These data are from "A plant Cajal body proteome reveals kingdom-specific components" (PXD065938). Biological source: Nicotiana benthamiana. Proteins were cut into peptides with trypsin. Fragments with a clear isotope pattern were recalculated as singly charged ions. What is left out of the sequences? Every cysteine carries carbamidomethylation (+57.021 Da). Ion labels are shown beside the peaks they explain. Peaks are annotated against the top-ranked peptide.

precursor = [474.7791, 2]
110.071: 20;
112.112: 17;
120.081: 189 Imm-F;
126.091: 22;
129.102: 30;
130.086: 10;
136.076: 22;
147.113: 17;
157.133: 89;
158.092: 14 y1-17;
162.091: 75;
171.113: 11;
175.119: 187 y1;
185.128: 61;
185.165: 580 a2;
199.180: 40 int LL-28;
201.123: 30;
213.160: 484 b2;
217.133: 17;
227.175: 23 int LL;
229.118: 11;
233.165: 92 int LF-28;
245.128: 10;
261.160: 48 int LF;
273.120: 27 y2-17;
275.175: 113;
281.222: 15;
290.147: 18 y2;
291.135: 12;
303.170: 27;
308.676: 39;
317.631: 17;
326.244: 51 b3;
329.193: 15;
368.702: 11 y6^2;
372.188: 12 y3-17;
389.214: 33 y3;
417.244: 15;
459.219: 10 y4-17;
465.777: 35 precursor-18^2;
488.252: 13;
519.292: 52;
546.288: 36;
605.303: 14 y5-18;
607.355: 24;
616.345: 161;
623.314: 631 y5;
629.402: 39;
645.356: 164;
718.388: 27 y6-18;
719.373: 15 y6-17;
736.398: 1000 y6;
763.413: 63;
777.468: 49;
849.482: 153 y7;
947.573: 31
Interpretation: VLLFSVDR [almost certain]
Modified residues: none
Mass error: -0.4 ppm
Share of listed intensity explained: 74%
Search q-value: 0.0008